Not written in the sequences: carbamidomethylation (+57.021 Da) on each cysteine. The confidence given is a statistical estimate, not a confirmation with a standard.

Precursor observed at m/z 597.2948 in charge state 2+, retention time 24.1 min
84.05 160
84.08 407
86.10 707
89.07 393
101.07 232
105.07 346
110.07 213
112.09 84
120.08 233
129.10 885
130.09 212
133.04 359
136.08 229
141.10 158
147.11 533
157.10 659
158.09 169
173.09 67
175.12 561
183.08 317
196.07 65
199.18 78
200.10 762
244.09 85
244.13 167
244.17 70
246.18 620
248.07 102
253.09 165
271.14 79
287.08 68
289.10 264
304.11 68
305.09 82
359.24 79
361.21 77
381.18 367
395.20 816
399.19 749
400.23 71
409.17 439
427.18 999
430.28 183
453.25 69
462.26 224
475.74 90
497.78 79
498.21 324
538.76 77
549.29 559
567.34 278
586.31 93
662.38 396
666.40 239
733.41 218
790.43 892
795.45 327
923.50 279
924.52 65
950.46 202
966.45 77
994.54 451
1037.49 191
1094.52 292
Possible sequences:
- VGSCGALSTDVK [secure, 99%]
Modified residues: only the fixed ones; Calculated monoisotopic mass: 1192.5758 Da; Error: -0.6 ppm; Bond coverage: 11 of 11; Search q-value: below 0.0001; Stretches of unproven order: none
Annotation:
mz,ion
147.11,y1
246.18,y2
361.21,y3
462.26,y4
549.29,y5
662.38,y6
733.41,y7
790.43,y8
950.46,y9
475.74,y9^2+
1037.49,y10
1094.52,y11
157.10,b2
244.13,b3
130.09,y1-NH3
538.76,y11-H2O^2+
129.10,a2
287.08,int. GSC-H2O
289.10,int. CGA
304.11,int. STD
305.09,int. GSC
84.08,immonium K-NH3
86.10,immonium L/I
133.04,immonium C(cam)

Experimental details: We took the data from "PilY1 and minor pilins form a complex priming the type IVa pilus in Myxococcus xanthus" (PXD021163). The sample was sourced from Myxococcus xanthus DK 1622. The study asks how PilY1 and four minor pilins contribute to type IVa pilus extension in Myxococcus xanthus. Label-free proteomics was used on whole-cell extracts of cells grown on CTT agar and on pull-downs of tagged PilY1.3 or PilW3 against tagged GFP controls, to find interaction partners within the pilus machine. Digestion enzyme: trypsin. The peptides were measured on Q Exactive.